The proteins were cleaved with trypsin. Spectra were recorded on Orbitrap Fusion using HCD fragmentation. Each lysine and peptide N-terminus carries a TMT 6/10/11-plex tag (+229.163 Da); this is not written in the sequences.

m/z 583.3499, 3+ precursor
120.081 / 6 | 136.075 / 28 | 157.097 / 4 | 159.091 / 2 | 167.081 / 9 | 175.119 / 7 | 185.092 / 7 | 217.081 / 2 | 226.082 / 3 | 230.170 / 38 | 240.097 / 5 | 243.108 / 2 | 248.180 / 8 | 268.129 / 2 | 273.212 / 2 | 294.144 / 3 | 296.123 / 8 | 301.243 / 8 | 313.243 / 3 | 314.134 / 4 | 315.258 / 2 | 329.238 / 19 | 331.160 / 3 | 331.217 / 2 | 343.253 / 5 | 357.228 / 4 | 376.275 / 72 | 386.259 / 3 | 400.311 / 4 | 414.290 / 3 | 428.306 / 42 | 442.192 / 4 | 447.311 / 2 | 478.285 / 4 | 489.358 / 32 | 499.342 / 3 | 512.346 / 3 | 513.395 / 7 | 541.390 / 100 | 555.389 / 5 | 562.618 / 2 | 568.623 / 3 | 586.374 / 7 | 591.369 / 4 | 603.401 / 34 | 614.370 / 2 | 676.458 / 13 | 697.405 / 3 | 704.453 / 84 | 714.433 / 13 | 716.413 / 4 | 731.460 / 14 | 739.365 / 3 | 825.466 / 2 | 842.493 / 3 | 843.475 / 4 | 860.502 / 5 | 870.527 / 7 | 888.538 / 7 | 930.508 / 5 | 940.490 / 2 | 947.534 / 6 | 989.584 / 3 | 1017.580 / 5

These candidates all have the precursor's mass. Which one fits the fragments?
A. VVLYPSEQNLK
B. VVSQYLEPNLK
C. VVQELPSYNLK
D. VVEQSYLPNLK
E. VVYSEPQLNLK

Pick A, VVLYPSEQNLK. Matched fragment ions of the b and y series: 12 for A, 5 for B, 5 for C, 5 for D and 6 for E.

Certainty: confident, 99%
Annotation:
136.075	imm. Y
157.097	int PS-CO
167.081	int PS-H2O
185.092	int PS
217.081	int SE
230.170	whole tag
243.108	int QN
296.123	int PSE-H2O
301.243	a1
314.134	int PSE
329.238	b1
376.275	y1
400.311	a2
428.306	b2
442.192	int PSEQ
489.358	y2
513.395	a3
541.390	b3
586.374	y3-NH3
603.401	y3
676.458	a4
704.453	b4
714.433	y4-NH3
731.460	y4
842.493	y5-H2O
843.475	y5-NH3
860.502	y5
870.527	b6-H2O
888.538	b6
930.508	y6-NH3
947.534	y6
989.584	a7
1017.580	b7